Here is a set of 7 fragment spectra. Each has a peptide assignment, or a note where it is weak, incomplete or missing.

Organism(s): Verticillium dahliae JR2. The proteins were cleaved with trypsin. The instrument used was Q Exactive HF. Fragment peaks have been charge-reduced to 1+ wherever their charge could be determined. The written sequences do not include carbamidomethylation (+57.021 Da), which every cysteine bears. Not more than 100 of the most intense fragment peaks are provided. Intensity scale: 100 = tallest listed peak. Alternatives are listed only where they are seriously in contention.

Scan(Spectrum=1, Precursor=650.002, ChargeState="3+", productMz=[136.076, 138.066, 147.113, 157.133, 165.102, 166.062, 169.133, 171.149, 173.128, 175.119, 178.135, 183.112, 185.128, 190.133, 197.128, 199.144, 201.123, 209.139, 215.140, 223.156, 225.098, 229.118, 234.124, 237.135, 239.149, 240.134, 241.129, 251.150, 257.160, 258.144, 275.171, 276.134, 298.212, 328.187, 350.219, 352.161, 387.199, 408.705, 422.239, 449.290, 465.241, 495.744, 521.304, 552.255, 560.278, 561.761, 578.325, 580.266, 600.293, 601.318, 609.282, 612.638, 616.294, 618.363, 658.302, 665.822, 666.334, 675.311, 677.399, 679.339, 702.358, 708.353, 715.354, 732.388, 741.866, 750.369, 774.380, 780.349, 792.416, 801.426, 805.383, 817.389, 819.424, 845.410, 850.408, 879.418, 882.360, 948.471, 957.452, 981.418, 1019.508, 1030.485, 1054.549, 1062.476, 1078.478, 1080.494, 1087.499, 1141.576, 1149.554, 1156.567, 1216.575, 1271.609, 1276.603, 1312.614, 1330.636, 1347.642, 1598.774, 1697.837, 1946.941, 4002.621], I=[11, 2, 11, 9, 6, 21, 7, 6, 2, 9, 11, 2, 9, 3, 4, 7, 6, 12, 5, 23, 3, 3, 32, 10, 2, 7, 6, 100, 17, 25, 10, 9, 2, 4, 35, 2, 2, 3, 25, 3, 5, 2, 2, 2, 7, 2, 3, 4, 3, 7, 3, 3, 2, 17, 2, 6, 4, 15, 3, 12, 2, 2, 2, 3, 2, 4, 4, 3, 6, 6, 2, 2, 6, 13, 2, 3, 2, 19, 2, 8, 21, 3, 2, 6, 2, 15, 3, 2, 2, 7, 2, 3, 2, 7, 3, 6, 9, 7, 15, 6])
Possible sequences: {"LHVVEVDHAESNPVFQK": "99%"}
Share of listed intensity explained: 58%
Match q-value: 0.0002
Precursor neutral mass: 1946.984 Da
Peak annotations:
b2 251.150
b3 350.219
y2-NH3 258.144
y3 422.239
a2 223.156
y9 1019.508
y8 948.471
y5 618.363
y2-H2O 257.160
int HV-CO 209.139
y1 147.113
int HV 237.135
y2 275.171
int FQ 276.134
y14 1598.774
int PV-CO 169.133
y10 1156.567
int VV 199.144
y15 1697.837
b12-H2O 1312.614
y7-H2O 801.426
int VV-CO 171.149
y7 819.424
b7 792.416
b12++ 665.822
int VE-CO 201.123
b8++ 465.241
int PV 197.128
y13++ 750.369
int VVE 328.187
int VE 229.118
y11 1271.609
b12 1330.636
b5 578.325
b4 449.290
b6 677.399
b11 1216.575
y4 521.304
int VDH 352.161

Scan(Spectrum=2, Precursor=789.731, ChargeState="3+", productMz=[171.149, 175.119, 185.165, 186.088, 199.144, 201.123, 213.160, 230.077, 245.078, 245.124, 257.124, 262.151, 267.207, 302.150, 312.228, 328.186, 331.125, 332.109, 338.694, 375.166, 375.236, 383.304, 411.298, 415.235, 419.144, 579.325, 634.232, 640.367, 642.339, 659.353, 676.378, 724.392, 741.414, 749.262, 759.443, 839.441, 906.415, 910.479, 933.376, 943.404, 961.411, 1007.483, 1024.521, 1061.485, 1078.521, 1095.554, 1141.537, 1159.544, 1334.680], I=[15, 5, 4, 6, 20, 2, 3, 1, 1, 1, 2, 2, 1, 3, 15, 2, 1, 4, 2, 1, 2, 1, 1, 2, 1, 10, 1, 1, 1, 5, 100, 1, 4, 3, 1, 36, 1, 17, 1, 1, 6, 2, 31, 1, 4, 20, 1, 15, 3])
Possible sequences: {"VVLVDNTSSEDIANAYPGFLSR": "99%"}
Share of listed intensity explained: 92%
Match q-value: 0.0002
Precursor neutral mass: 2366.171 Da
Peak annotations:
y6 676.378
y7 839.441
y9 1024.521
y10 1095.554
b2 199.144
y8 910.479
b11 1159.544
b3 312.228
a2 171.149
y5 579.325
int AN 186.088
y6-NH3 659.353
y1 175.119
int SED 332.109
b7 741.414
int VL-CO 185.165
int PGF 302.150
int VL 213.160
y6++ 338.694
y3 375.236
int LVD 328.186
y2 262.151
int LS 201.123
int ANA 257.124
int PGFL 415.235
a4 383.304
y2-NH3 245.124
b11-H2O 1141.537
b7-NH3 724.392
int SSED 419.144
b4 411.298
int DN 230.077
b6 640.367
int ED 245.078
int DNT 331.125

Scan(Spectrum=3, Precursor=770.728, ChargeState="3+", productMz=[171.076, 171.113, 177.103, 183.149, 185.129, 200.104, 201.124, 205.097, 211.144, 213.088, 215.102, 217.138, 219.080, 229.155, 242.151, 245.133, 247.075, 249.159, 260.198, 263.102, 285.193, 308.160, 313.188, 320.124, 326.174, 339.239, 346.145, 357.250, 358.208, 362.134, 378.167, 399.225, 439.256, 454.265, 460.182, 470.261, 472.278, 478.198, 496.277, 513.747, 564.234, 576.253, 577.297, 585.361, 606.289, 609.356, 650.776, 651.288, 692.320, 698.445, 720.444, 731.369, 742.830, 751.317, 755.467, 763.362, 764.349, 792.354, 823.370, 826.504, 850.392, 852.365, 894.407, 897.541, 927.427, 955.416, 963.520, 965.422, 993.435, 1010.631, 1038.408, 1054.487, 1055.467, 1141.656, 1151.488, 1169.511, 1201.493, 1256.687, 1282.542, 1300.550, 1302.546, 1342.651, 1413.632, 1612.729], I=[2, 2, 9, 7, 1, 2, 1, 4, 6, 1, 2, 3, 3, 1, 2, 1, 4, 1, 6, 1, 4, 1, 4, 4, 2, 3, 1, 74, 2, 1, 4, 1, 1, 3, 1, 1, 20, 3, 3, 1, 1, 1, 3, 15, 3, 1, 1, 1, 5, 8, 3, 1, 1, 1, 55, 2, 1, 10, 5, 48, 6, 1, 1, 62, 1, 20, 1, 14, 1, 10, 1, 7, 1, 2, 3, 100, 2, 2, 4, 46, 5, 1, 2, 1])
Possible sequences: {"GFDSAKGEYVDMIAAGILDPLK": "99%"}
Share of listed intensity explained: 87%
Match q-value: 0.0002
Precursor neutral mass: 2309.162 Da
Peak annotations:
b11 1169.511
y3 357.250
y9 897.541
y7 755.467
y8 826.504
b12 1300.550
b9 955.416
y4 472.278
y5 585.361
b8 792.354
y10 1010.631
a2 177.103
y6 698.445
int PL-CO 183.149
b10 1054.487
int PL 211.144
y2 260.198
b3 320.124
int DM 247.075
int YVD 378.167
b12-H2O 1282.542
int IAAG 313.188
b2 205.097
int MI-CO 217.138
b5 478.198
int DM-CO 219.080
b6 606.289
y4-H2O 454.265
y3-H2O 339.239
int AAG 200.104
int VD 215.102
y12 1256.687
int GI 171.113
int LDP 326.174
int AGI 242.151
y11 1141.656
b13 1413.632
int MI 245.133
int IA 185.129
b12++ 650.776
a9 927.427
int VDM 346.145
int DP 213.088
int GILD 399.225
int ILDP 439.256
b16 1612.729
b5-H2O 460.182
int FD 263.102
b11-H2O++ 576.253

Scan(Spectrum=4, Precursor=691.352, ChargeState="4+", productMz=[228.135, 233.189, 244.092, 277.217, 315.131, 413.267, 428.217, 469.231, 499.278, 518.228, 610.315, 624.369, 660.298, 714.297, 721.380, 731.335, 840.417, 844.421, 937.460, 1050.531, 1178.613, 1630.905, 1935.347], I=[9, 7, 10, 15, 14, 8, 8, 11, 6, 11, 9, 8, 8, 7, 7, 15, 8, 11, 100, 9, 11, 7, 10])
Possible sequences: {"DVPTFGDAAAIADQIVQLPTEYSNVK": "60%"}
Precursor neutral mass: 2761.379 Da
Peak annotations:
y8 937.460
int ADQ 315.131
y10 1178.613
y15-NH3++ 844.421
y8++ 469.231
int DQ 244.092
y9 1050.531
y5 610.315
y7 840.417
b7-H2O 714.297

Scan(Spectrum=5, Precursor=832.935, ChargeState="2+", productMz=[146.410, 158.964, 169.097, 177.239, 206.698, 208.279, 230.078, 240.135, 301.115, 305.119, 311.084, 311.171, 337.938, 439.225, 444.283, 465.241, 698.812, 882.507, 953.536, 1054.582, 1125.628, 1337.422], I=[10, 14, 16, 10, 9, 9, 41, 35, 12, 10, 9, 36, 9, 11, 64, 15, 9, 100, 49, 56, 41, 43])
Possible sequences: {"DNAPAAATAPAAAQPTVK": "90%"}
Share of listed intensity explained: 65%
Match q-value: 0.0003
Precursor neutral mass: 1663.855 Da
Peak annotations:
y9 882.507
y4 444.283
y10 953.536
y12 1125.628
b2 230.078
int APAA 311.171
int APA 240.135
int AP 169.097
b3 301.115

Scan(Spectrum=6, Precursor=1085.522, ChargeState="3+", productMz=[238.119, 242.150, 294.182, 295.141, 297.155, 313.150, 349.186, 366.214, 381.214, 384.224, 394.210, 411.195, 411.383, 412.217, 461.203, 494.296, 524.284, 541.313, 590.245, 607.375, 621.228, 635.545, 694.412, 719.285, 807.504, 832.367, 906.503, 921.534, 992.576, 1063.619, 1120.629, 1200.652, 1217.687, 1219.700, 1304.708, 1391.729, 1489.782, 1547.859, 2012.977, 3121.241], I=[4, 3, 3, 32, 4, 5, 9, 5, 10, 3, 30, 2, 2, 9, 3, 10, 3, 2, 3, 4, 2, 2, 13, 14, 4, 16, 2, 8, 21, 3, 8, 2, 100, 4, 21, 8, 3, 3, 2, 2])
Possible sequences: {"GGPTVPFTDEEISSSMNNSSPGAANLSILSFK": "90%"}
Share of listed intensity explained: 84%
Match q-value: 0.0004
Precursor neutral mass: 3253.544 Da
Peak annotations:
y12 1217.687
b4-H2O 295.141
b5-H2O 394.210
y13 1304.708
y9 992.576
int PFTDEE 719.285
y6 694.412
y4 494.296
y3 381.214
b5 412.217
y14 1391.729
y11 1120.629
y8 921.534
b4 313.150
y5 607.375
y7 807.504
int PGAA 297.155
a5 384.224
int PFTD 461.203
y2 294.182
int PFTDE 590.245
y10 1063.619
int PGAANL 524.284
int PGAAN 411.195
y12-NH3 1200.652

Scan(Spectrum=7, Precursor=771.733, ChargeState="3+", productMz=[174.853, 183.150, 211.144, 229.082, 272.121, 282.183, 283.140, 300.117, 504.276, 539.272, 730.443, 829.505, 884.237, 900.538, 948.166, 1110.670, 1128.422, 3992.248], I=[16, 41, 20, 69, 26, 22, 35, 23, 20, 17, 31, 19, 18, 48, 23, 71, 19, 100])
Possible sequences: {"(ac)-ADAPNATDELYPIAVLIDELK": "90%"}
Share of listed intensity explained: 69%
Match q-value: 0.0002
Precursor neutral mass: 2312.177 Da
Peak annotations:
y10 1110.670
b2 229.082
y8 900.538
int PI-CO 183.150
int APN 283.140
y6 730.443
a3 272.121
b3 300.117
int PIA 282.183
int PI 211.144
y4 504.276
y7 829.505